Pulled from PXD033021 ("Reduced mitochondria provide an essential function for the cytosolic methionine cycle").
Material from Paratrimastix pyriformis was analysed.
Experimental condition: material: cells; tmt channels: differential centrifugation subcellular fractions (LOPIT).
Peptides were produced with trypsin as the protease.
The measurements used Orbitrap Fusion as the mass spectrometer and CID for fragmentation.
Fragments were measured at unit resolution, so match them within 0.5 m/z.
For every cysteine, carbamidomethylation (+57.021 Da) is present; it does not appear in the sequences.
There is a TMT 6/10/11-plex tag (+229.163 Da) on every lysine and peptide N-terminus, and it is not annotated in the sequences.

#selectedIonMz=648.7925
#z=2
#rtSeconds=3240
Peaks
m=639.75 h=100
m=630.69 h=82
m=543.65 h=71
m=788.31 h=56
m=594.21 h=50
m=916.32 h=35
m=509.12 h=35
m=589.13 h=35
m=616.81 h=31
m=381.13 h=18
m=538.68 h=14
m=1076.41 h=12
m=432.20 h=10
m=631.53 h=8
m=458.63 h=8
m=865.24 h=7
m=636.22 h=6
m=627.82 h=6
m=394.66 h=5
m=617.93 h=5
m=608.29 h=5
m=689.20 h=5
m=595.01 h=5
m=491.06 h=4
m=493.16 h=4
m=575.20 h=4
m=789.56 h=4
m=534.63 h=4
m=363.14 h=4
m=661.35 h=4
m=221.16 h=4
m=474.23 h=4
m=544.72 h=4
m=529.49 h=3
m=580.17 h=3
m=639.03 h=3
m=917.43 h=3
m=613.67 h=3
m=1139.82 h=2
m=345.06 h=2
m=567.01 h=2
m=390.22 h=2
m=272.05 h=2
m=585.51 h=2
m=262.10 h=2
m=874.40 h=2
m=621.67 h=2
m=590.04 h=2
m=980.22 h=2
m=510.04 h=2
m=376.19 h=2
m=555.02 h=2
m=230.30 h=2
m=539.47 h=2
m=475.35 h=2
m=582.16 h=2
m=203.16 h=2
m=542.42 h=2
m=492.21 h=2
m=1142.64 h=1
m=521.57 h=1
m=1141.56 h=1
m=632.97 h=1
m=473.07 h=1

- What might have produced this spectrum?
  SDPCVQCTT
Reliability: 0.99

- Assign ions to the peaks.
  221.16  y(2)
363.14  y(3)-H2O
381.13  y(3)
432.20  b(2)
491.06  y(4)-H2O
509.12  y(4)
510.04  y(4) 13C
608.29  y(5)
639.75  prec-H2O++
661.35  a(4)
689.20  b(4)
788.31  b(5)
865.24  y(7)
916.32  b(6)
917.43  b(6) 13C
1076.41  b(7)

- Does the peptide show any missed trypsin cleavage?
  No site was missed.

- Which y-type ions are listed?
  y2, y3, y4, y5 and y7.

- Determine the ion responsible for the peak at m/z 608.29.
  m/z 608.29 is identified as y(5), representing the last 5 residues (VQCTT), charge 1+.

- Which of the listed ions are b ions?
  b2, b4, b5, b6 and b7.